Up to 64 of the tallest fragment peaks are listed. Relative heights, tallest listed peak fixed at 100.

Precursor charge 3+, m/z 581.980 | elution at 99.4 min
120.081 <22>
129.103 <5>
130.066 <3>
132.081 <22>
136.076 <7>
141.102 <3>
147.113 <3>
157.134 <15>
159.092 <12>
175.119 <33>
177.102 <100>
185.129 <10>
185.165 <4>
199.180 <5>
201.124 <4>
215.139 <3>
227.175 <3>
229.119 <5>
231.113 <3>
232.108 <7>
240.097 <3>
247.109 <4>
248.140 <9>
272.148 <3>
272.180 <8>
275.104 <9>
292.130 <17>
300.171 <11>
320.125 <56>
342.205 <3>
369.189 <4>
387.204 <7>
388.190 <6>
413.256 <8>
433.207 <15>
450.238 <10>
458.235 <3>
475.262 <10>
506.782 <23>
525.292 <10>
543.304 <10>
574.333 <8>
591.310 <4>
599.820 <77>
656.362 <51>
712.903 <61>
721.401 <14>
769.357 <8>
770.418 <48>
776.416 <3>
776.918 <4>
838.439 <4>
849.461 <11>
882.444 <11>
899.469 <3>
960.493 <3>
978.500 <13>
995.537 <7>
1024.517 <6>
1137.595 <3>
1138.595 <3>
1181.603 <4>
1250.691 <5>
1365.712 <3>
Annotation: y1 175.119, y4 543.304, y7 899.469, y7++ 450.238, y8++ 506.782, y9++ 599.820, y10++ 656.362, y11++ 712.903, y12++ 770.418, b2 320.125, b3 433.207, y3-H2O 369.189, y4-H2O 525.292, y6-NH3 769.357, y7-NH3 882.444, y8-NH3 995.537, y9-NH3 1181.603, y9-NH3++ 591.310, a1 177.102, a2 292.130, LL-CO internal 199.180, DL-CO internal 201.124, LL internal 227.175, DL internal 229.119, LW internal 300.171, DLL internal 342.205, LLW internal 413.256, imm(F) 120.081, imm(W) 159.092
Suggested sequence: [Carbamidomethyl]-FDLLWLIQDRPDR (85%)
Mods: carbamidomethylation on the N-terminus
Calculated monoisotopic mass: 1742.9104 Da
Intensity explained: 73%
Bond coverage: 8 of 12
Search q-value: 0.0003
Species: Homo sapiens
Order taken from the database: I7-D9, R10-D12

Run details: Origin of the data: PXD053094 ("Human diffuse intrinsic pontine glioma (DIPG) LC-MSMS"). Organism(s): Homo sapiens. Sample conditions: material: anti-Flag immunoprecipitate from whole-cell lysate; extract: Flag affinity pull-down, SDS-PAGE gel bands. The proteins were cleaved with trypsin. Fragmentation: HCD; instrument: Q Exactive HF.